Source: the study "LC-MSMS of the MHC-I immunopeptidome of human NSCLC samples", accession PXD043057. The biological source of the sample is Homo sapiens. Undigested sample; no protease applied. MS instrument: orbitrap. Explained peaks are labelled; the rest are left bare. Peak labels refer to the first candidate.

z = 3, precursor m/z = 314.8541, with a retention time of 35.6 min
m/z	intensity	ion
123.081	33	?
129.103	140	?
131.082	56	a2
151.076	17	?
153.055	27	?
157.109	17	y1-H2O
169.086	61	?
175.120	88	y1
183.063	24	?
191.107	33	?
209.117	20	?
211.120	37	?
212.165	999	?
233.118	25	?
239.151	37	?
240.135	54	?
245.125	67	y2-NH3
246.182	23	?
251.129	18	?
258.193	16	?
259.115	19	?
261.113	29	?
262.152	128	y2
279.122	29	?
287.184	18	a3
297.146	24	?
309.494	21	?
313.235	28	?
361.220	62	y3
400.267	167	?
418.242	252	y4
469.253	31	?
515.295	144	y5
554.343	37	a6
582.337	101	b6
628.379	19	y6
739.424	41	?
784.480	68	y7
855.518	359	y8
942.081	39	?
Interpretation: SARLPGVSR, very strong
Chemical formula: C39H71N15O12
Theoretical neutral mass: 941.5407 Da
Error: -0.2 ppm
Explained intensity: 42%
Observed mass: 941.540 Da